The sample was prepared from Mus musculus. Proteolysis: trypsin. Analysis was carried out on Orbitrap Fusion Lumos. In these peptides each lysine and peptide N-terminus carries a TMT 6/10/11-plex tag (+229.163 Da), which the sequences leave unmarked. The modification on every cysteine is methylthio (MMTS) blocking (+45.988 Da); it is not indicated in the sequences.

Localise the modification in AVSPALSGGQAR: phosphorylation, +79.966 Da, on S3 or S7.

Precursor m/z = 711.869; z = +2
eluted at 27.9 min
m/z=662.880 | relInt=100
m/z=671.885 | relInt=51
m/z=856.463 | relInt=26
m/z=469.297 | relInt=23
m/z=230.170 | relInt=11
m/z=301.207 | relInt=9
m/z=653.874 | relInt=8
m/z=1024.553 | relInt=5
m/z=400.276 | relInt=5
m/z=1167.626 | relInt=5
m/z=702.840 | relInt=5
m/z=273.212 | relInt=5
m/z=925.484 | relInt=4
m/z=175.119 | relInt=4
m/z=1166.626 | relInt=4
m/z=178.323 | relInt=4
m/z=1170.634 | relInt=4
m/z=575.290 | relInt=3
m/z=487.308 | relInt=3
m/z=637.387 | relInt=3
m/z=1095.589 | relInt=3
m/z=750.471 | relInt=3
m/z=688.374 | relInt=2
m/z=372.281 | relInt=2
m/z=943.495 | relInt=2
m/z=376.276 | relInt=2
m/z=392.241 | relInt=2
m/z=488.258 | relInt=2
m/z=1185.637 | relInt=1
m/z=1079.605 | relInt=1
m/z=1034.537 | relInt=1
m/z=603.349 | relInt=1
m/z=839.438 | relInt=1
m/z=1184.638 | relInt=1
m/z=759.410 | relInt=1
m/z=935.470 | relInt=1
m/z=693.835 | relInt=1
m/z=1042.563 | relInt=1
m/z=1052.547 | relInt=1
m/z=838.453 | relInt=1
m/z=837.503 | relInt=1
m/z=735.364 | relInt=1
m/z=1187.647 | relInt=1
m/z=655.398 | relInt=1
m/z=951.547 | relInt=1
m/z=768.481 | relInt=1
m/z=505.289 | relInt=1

Modification at S3 explains y6 at 575.290, y7 at 688.374 and y9 at 856.463; modification at S7 does not. The modification is on S3: AVS(+79.97)PALSGGQAR.

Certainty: confident, 99%
Explained peaks:
  175.119 y1
  230.170 cleaved tag
  273.212 a1
  301.207 b1
  372.281 a2
  400.276 b2
  469.297 b3-H3PO4
  488.258 y5
  575.290 y6
  637.387 b5-H3PO4
  662.880 precursor-H3PO4^2
  688.374 y7
  735.364 b5
  750.471 b6-H3PO4
  759.410 y8
  837.503 b7-H3PO4
  838.453 y9-H2O
  839.438 y9-NH3
  856.463 y9
  925.484 y10-H3PO4
  951.547 b9-H3PO4
  1024.553 y11-H3PO4
  1079.605 b10-H3PO4